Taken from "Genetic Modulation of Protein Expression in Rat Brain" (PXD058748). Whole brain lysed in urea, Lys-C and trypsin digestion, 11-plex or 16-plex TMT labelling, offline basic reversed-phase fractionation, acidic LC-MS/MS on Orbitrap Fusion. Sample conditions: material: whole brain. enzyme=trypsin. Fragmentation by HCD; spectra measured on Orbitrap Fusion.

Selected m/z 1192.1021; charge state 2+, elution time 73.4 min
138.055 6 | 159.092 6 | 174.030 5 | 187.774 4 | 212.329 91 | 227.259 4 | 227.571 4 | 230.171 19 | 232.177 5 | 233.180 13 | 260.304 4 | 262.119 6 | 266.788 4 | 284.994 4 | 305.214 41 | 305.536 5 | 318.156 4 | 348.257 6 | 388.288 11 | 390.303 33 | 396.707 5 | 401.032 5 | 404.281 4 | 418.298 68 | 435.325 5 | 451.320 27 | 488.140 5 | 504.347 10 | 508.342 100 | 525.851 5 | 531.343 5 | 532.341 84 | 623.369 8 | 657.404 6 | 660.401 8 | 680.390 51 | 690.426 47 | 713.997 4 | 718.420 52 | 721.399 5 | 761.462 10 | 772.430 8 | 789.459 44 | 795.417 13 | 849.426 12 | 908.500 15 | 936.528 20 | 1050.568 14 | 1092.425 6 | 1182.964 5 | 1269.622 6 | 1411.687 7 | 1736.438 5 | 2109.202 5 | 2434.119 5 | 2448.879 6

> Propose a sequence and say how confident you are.
[TMTpro]-LNWAFNM[Oxidation]YDLDGDGK[TMTpro] [high]

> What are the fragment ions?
[(159.092, "imm(W)"), (262.119, "FN internal"), (305.214, "tag ion"), (390.303, "a1"), (418.298, "b1"), (451.320, "y1"), (504.347, "a2"), (508.342, "y2"), (532.341, "b2"), (623.369, "y3"), (680.390, "y4"), (690.426, "a3"), (718.420, "b3"), (761.462, "a4"), (772.430, "b4-NH3"), (789.459, "b4"), (795.417, "y5"), (908.500, "y6"), (936.528, "b5"), (1050.568, "b6"), (1269.622, "y9-CH4SO")]

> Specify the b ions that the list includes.
b1, b2, b3, b4, b5 and b6.

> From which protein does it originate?
Visinin-like protein 1 (Vsnl1, P62762), residues 101 to 115.

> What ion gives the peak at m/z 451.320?
Identity of m/z 451.320: y1 - the last residue (K), charge 1+.

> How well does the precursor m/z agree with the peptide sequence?
Calculated m/z 1192.0978 implies an error of +3.6 ppm.